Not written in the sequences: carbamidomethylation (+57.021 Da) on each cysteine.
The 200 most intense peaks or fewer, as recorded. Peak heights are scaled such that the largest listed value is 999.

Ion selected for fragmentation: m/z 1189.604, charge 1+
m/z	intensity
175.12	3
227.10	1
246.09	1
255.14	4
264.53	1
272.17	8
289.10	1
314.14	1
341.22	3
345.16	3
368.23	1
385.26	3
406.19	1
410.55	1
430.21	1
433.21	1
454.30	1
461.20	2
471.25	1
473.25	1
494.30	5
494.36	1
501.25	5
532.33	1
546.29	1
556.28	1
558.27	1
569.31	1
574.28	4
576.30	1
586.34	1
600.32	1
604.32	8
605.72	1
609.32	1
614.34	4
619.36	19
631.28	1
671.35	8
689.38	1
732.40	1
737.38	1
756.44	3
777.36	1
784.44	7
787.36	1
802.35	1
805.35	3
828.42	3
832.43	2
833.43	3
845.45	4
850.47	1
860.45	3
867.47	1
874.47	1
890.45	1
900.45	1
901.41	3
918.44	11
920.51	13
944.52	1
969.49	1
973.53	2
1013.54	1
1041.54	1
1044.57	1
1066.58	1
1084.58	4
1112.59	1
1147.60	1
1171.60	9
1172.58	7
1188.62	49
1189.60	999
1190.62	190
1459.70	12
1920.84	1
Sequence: MNVPESFLPR
Probability correct: 99%
Alternative assignments: -
Chemical formula: C53H84N14O15S
Explained intensity: 75%
Ion assignments: 175.12 -> y1, 246.09 -> b2, 272.17 -> y2, 314.14 -> int. PES, 345.16 -> b3, 385.26 -> y3, 461.20 -> int. PESF, 532.33 -> y4, 574.28 -> int. PESFL, 619.36 -> y5, 777.36 -> a7, 805.35 -> b7, 828.42 -> y7-NH3, 845.45 -> y7, 890.45 -> a8, 901.41 -> b8-NH3, 918.44 -> b8, 944.52 -> y8, 1041.54 -> y9-NH3, 1171.60 -> precursor-H2O, 1172.58 -> precursor-NH3, 1189.60 -> precursor

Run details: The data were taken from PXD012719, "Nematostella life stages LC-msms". The sample comes from Nematostella vectensis. Protease used: trypsin. Which instrument? Q Exactive. Where isotope peaks gave a fragment's charge, it was converted to its singly charged m/z.